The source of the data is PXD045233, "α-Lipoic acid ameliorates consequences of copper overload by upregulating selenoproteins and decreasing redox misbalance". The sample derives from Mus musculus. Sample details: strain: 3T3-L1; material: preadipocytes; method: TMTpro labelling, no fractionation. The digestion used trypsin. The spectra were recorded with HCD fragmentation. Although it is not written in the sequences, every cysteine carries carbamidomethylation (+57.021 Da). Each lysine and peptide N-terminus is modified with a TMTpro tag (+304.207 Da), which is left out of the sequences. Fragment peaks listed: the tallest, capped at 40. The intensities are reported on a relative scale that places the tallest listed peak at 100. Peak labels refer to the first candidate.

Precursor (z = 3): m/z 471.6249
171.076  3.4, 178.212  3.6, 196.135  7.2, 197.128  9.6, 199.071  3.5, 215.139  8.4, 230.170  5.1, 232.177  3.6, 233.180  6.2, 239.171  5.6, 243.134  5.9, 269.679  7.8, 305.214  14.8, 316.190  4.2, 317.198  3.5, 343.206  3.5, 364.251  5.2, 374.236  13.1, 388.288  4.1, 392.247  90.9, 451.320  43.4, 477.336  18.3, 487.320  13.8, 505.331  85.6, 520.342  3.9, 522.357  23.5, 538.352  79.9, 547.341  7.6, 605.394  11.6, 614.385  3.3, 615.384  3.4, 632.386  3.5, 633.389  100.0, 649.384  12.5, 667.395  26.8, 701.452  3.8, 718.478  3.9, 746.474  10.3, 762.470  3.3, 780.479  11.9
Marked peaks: int(LE-CO) at 215.139 | int(LE) at 243.134 | y2²⁺ at 269.679 | intact tag at 305.214 | a1 at 364.251 | b1 at 392.247 | y1 at 451.320 | a2 at 477.336 | b2-H2O at 487.320 | b2 at 505.331 | y2-H2O at 520.342 | y2 at 538.352 | a3 at 605.394 | b3-H2O at 615.384 | b3 at 633.389 | y3-H2O at 649.384 | y3 at 667.395 | a4 at 718.478 | b4 at 746.474 | y4-H2O at 762.470 | y4 at 780.479
Sequence: SLQLESK, probability 0.99
Modified residues: only the fixed ones
Chemical formula: C50[13C]14H111N11[15N]4O19
Calculated mass: 1411.8532 Da
Share of listed intensity explained: 83%
Backbone bonds with an ion: 6 of 6
Order taken from the database: none